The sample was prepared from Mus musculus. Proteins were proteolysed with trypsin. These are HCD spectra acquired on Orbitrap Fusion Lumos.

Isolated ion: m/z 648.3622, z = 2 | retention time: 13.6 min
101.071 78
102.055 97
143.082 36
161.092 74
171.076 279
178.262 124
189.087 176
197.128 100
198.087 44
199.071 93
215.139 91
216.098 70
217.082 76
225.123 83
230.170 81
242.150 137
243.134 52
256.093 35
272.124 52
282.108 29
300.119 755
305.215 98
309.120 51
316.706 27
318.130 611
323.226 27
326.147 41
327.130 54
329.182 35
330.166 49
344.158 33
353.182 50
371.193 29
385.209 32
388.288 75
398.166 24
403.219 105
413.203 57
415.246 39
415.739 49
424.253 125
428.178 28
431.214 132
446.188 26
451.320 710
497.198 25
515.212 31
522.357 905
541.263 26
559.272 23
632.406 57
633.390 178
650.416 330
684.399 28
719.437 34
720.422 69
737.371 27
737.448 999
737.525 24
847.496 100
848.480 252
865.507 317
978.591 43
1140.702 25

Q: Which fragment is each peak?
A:
y1 +K[TMTpro]	451.320
y2 +A	522.357
y3 +Q	650.416
y4 +S	737.448
y5 +Q	865.507
y6 +I	978.591
b2 +TS	189.087
b3 +E	318.130
b4 +I	431.214
b5 +Q	559.272
y3-H2O	632.406
y3-NH3	633.390
y4-H2O	719.437
y4-NH3	720.422
y5-H2O	847.496
y5-NH3	848.480
y5-H2O 2+	424.253
b2-H2O	171.076
b3-H2O	300.119
b4-H2O	413.203
b5-H2O	541.263
a2	161.092
a4	403.219
internal QS-H2O	198.087
internal SE-H2O	199.071
internal EI-CO	215.139
internal QS	216.098
internal SE	217.082
internal EI-H2O	225.123
internal IQ	242.150
internal EI	243.134
internal QSQ-H2O	326.147
internal IQS	329.182
internal SEI	330.166
internal QSQ	344.158
internal EIQ-H2O	353.182
internal EIQ	371.193
Imm-Q	101.071
Imm-E	102.055
cleaved tag	305.215

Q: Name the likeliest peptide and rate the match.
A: TSEIQSQAK[TMTpro]
Conf.: 99%

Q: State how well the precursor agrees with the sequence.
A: Theoretical m/z = 648.3599, thus error = +3.5 ppm.

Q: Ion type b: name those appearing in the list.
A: b2, b3, b4 and b5.

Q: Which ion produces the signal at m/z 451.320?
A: Assignment for m/z 451.320: y1, i.e. the last residue (K), charge 1+.